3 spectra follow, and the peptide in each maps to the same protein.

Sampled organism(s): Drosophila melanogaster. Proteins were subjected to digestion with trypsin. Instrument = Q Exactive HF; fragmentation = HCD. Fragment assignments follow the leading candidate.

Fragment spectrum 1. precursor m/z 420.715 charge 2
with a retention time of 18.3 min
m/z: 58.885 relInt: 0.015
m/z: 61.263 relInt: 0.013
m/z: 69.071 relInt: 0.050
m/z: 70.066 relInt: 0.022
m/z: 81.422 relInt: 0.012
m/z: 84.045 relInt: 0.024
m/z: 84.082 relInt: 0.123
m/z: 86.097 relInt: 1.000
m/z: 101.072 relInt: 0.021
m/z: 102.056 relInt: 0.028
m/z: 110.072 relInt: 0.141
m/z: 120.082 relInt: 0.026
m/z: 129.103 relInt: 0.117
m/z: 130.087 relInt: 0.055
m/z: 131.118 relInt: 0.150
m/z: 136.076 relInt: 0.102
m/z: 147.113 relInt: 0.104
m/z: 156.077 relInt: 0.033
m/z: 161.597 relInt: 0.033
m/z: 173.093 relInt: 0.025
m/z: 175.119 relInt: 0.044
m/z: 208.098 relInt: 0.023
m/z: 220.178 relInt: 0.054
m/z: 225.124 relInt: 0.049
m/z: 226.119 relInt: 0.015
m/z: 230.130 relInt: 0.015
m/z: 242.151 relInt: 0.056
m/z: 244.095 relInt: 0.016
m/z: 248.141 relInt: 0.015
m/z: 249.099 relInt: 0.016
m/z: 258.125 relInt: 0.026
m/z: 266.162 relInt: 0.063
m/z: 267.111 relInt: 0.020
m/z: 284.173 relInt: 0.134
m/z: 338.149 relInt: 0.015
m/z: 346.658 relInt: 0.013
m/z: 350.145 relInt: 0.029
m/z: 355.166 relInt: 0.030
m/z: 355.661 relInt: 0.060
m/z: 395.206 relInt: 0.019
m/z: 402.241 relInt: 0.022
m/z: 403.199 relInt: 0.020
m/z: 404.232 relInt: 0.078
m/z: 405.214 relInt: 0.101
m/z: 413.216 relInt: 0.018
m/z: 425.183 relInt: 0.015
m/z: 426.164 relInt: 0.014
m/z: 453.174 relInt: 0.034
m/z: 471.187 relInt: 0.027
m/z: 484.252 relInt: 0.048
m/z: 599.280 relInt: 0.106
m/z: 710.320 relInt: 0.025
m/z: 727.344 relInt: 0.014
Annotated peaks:
147.113 y1 +K
284.173 y2 +H
413.216 y3 +E
484.252 y4 +A
599.280 y5 +D
727.344 y6 +Q
242.151 b2 +IQ
129.103 y1-H2O
130.087 y1-NH3
266.162 y2-H2O
395.206 y3-H2O
355.166 y6-H2O++
355.661 y6-NH3++
225.124 b2-NH3
244.095 internal-QD
249.099 internal-EH-H2O
267.111 internal-EH
338.149 internal-AEH
453.174 internal-DAEH
84.045 imm. E-H2O
84.082 imm. K-NH3
86.097 imm. L/I
101.072 imm. Q
102.056 imm. E
110.072 imm. H
Plausible peptides:
#1 IQDAEHK 99%

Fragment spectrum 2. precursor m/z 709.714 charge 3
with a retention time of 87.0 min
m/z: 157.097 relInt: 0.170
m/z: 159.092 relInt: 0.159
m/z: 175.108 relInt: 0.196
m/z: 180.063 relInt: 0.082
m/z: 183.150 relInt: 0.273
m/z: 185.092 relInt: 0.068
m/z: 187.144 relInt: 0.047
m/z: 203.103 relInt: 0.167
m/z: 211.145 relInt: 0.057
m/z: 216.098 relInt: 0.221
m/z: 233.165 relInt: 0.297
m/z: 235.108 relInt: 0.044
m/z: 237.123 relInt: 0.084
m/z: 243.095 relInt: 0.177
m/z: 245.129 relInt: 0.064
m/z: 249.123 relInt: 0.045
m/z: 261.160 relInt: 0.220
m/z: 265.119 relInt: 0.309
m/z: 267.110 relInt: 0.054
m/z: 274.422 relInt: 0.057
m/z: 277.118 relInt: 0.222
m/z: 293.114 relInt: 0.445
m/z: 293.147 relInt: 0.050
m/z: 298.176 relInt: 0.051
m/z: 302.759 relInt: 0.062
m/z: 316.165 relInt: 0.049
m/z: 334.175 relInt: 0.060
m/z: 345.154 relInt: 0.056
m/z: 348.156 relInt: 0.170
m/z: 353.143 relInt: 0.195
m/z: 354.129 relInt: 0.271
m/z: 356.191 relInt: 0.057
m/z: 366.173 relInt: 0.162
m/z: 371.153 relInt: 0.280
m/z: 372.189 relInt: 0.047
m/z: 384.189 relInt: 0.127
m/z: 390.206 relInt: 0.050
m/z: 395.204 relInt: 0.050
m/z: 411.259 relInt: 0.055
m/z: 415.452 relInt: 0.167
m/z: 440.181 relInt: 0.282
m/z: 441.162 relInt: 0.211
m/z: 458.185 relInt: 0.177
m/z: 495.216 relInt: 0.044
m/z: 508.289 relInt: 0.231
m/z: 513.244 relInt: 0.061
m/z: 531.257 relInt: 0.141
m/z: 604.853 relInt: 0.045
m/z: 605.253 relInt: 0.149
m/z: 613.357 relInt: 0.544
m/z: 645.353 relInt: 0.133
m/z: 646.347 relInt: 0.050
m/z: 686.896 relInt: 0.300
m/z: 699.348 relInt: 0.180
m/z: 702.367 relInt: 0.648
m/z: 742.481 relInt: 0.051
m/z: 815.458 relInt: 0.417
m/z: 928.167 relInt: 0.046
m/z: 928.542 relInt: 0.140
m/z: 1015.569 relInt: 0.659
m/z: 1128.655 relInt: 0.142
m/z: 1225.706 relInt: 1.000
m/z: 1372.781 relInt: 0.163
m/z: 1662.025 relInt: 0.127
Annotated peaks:
395.204 y3 +YGR
508.289 y4 +L
645.353 y5 +H
702.367 y6 +G
815.458 y7 +I
928.542 y8 +L
1015.569 y9 +S
1128.655 y10 +I
1225.706 y11 +P
613.357 y11++
1372.781 y12 +F
686.896 y12++
203.103 b2 +TT
366.173 b3 +Y
495.216 b4 +E
604.853 y11-NH3++
185.092 b2-H2O
348.156 b3-H2O
175.108 a2
183.150 internal-PI-CO
211.145 internal-PI
233.165 internal-FL-CO
237.123 internal-TY-CO
245.129 internal-FP
249.123 internal-EF-CO
261.160 internal-FL
265.119 internal-TY
277.118 internal-EF
293.114 internal-YE
298.176 internal-PIS
334.175 internal-LYG
390.206 internal-EFL
411.259 internal-PISL
440.181 internal-YEF
Plausible peptides:
#1 TTYEFLFPISLIGHLYGR 99%

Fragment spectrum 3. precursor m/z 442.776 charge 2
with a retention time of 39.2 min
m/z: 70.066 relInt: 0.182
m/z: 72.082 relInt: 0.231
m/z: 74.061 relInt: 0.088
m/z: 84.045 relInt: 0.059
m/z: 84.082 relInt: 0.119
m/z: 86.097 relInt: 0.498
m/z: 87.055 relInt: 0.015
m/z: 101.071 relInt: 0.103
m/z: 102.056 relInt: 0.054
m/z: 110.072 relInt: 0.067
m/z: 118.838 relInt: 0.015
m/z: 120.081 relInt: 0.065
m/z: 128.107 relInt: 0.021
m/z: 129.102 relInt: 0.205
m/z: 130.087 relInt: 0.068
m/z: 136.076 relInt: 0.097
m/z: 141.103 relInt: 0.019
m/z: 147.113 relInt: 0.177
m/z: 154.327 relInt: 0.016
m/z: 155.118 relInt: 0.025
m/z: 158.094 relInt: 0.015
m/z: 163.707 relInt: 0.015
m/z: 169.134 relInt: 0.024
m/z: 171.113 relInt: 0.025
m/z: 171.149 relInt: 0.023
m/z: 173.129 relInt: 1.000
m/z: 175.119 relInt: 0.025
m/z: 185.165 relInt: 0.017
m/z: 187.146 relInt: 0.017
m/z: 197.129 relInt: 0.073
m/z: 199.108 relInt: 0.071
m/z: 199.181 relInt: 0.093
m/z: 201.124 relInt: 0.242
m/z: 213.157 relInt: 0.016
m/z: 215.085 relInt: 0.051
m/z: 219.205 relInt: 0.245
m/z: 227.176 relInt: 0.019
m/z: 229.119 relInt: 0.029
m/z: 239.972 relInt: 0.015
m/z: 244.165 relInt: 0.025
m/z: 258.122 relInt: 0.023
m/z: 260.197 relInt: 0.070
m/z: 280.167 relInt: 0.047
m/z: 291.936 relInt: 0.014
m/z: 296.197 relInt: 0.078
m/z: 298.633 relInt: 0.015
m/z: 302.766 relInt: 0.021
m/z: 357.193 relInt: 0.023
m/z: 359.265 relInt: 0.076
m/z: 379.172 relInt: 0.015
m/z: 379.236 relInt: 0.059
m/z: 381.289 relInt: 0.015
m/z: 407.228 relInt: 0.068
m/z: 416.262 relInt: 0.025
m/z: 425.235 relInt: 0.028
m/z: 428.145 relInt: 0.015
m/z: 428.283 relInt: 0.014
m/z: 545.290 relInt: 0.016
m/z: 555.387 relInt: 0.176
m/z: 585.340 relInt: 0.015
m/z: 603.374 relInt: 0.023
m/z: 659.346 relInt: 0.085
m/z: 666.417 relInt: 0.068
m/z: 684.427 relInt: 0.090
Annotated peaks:
147.113 y1 +K
260.197 y2 +I
359.265 y3 +V
555.387 y5 +PV
684.427 y6 +E
201.124 b2 +TV
129.102 y1-H2O
130.087 y1-NH3
666.417 y6-H2O
74.061 a1
173.129 a2
169.134 internal-PV-CO
197.129 internal-PV
229.119 internal-VE
296.197 internal-PVV
70.066 imm. P
72.082 imm. V
84.045 imm. E-H2O
84.082 imm. K-NH3
86.097 imm. L/I
102.056 imm. E
Plausible peptides:
#1 TVEPVVIK 98%

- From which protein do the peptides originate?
  RE73736p (spoon, Q7KVW1).

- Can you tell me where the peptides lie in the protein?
  IQDAEHK (158-164), TVEPVVIK (201-208), TTYEFLFPISLIGHLYGR (310-327).

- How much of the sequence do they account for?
  Residues covered: 33; residues in the protein: 607; coverage: 5%.